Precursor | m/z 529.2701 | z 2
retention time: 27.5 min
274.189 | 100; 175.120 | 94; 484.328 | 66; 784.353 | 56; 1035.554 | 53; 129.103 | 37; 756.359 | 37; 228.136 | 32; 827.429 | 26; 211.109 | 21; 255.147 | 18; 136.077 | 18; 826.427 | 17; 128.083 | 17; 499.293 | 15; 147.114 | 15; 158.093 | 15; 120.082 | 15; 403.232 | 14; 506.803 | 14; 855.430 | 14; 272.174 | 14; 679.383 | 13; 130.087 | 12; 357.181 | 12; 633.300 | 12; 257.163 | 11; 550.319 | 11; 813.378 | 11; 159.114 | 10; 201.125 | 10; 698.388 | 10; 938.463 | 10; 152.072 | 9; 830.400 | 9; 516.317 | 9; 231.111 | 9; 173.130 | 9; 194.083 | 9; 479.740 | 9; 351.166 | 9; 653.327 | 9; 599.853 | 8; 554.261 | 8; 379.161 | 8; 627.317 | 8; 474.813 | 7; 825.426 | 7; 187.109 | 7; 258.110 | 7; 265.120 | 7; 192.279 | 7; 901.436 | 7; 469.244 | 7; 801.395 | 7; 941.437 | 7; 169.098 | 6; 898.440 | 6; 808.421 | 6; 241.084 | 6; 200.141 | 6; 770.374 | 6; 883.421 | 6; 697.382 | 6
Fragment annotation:
- 136.08: imm. Y
- 158.09: y1-NH3
- 175.12: y1
- 200.14: a2
- 211.11: b2-NH3
- 228.14: b2
- 257.16: y2-NH3
- 274.19: y2
- 351.17: a3
- 379.16: b3
- 403.23: y3
- 479.74: y7 2+
- 499.29: y4-NH3
- 516.32: y4
- 679.38: y5
- 756.36: a6
- 784.35: b6
- 813.38: y6-NH3
- 830.40: y6
- 855.43: a7
- 883.42: b7
- 941.44: y7-NH3
Leading candidate: VQEYLEVR with a sodium ion in place of a proton (+21.982 Da); the site is not settled - probable, 90%
Protein match: Protein SLX4IP (SLX4IP, Q5VYV7)
Residues: 53-60
Organism: Homo sapiens

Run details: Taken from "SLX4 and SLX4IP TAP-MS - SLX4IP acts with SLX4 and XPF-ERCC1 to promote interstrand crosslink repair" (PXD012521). The sample originates from Homo sapiens. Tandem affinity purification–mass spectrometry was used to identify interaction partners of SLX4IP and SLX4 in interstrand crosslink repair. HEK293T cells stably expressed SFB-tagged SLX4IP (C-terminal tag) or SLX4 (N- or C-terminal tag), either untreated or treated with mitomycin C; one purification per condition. The sample: strain: HEK293T; material: cells; genotype: stable expression of C-terminal SFB-tagged SLX4IP; treatment: untreated; extract: tandem affinity purification (streptavidin and S-protein beads). The proteins were cleaved with trypsin. Note that the data were acquired on Q Exactive with HCD fragmentation.